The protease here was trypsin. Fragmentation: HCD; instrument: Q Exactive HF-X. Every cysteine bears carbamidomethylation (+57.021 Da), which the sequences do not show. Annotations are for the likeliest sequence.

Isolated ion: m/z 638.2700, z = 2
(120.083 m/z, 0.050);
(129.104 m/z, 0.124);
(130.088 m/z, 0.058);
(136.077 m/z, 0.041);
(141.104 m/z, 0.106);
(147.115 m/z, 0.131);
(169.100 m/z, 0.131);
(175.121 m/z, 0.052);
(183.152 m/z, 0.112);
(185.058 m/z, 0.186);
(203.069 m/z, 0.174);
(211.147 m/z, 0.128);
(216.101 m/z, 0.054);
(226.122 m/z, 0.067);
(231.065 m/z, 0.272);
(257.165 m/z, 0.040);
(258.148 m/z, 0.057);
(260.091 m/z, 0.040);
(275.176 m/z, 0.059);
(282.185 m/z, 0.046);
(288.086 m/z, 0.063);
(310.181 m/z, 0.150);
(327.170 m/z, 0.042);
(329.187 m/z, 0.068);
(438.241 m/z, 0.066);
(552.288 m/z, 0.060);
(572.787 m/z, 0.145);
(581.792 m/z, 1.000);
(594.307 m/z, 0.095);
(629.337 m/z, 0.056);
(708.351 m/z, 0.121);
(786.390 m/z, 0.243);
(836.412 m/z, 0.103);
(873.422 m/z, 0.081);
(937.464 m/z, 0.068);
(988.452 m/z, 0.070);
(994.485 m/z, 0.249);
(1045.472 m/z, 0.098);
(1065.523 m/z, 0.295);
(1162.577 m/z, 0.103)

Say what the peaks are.
120.083 -> imm F | 129.104 -> y_1-H2O | 130.088 -> y_1-NH3 | 136.077 -> imm Y | 147.115 -> y_1 | 203.069 -> a_2 | 231.065 -> b_2 | 257.165 -> y_2-H2O | 258.148 -> y_2-NH3 | 260.091 -> a_3 | 275.176 -> y_2 | 288.086 -> b_3 | 438.241 -> y_3 | 552.288 -> y_4 | 786.390 -> y_6 | 873.422 -> y_7 | 988.452 -> y_8 | 1045.472 -> y_9

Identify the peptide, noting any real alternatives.
1) DDGN[Deamidated]SFSNYQK [99%]

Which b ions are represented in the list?
b2 and b3.